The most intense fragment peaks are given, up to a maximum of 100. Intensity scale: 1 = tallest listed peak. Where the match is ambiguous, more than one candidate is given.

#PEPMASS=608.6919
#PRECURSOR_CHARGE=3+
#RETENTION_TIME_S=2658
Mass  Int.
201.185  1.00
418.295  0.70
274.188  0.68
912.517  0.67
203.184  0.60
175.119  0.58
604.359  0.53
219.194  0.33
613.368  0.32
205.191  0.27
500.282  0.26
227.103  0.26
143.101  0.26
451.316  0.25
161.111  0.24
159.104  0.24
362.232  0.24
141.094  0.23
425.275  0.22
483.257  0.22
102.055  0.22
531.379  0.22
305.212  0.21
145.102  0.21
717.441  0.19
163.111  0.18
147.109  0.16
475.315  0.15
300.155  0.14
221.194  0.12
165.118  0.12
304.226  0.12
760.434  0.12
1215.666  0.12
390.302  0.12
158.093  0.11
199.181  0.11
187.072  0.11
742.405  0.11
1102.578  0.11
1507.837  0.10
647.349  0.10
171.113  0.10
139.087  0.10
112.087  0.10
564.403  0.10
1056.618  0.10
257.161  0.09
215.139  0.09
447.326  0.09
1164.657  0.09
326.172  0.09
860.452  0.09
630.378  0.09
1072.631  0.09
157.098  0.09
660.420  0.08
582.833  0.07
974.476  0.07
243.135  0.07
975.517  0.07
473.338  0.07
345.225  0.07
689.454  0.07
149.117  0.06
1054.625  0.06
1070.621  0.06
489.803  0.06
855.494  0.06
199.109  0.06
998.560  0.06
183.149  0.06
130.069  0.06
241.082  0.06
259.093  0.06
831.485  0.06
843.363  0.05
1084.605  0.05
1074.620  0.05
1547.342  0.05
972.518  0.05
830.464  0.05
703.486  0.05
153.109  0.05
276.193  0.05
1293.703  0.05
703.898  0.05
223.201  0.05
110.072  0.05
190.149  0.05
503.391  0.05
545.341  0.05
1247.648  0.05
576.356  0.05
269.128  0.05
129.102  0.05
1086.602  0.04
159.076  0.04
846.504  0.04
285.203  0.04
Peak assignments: 102.055 -> immonium E; 112.087 -> immonium R-NH3; 274.188 -> y(2)-NH3 2+; 300.155 -> internal LEG; 305.212 -> intact tag; 390.302 -> a(1); 418.295 -> b(1); 425.275 -> y(4) 2+; 451.316 -> y(1); 489.803 -> y(5) 2+; 503.391 -> a(2); 531.379 -> b(2); 564.403 -> y(2); 582.833 -> y(7) 2+; 647.349 -> y(8) 2+; 660.420 -> b(3); 689.454 -> a(4); 703.486 -> y(3)-NH3; 703.898 -> y(9) 2+; 717.441 -> b(4); 975.517 -> b(6); 1164.657 -> y(7); 1293.703 -> y(8)
Putative peptide: (itraq8)-LLEGEEERLK(itraq8)
ID confidence: 0.99
Elemental formula: C66[13C]14H138N20[15N]2O25; Explained intensity: 26%

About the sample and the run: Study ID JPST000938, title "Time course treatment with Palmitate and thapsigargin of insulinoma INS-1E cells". Source species: Rattus rattus. The sample: material: INS-1E insulinoma cells; strain: INS-1E. The digesting enzyme was trypsin. Note that the data were acquired on LTQ Orbitrap Velos with HCD fragmentation.